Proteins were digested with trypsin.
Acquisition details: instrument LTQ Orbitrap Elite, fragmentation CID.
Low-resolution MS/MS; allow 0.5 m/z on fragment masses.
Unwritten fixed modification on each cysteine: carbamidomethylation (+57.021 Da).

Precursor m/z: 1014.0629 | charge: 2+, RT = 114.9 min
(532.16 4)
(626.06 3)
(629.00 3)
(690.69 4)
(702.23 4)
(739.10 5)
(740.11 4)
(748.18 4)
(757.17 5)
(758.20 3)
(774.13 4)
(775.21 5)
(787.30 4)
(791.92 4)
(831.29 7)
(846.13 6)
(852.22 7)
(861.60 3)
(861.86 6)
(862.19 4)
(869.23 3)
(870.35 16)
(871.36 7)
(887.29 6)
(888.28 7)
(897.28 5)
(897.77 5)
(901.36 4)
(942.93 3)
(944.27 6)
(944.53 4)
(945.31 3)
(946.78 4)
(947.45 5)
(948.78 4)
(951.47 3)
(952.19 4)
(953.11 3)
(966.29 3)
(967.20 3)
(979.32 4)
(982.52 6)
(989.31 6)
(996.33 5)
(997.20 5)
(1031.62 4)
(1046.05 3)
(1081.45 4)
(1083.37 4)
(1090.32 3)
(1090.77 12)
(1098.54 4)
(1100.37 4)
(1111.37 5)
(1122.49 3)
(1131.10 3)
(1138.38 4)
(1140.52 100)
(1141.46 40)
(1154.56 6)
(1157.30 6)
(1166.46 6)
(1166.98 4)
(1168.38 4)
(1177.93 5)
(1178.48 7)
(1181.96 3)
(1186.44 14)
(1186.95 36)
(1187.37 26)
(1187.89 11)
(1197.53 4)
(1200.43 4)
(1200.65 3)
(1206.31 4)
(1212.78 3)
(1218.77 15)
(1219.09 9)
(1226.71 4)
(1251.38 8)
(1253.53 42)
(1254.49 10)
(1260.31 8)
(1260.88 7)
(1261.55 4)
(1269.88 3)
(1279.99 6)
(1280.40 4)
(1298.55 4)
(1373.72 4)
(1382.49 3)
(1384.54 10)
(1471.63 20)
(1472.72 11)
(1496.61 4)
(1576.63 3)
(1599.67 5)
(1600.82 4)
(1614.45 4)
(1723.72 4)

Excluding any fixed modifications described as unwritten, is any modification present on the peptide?
No, none to report.

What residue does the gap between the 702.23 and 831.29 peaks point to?
The separation is 129.06, consistent with glutamate (E) at residue mass 129.04.

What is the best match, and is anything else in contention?
LSNLQSMLPVLEAVVQTGK (prob. 0.99)

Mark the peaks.
mz,ion
1140.52,y11
1253.53,y12
1141.46,y11 isotope
1471.63,y14
870.35,b8-17
1472.72,y14 isotope
1254.49,y12 isotope
1384.54,y13
871.36,b8-17 isotope
1178.48,b11-18
831.29,y8
887.29,b8
1599.67,y15
757.17,b7-17
702.23,y7
532.16,y5
774.13,b7
1600.82,y15 isotope
1083.37,b10
626.06,b6-17
1122.49,y11-18
966.29,b9-18
758.20,b7-17 isotope
1576.63,b15-18
869.23,b8-18

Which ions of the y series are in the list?
y5, y7, y8, y11, y12, y13, y14 and y15.

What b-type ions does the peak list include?
b7, b8 and b10.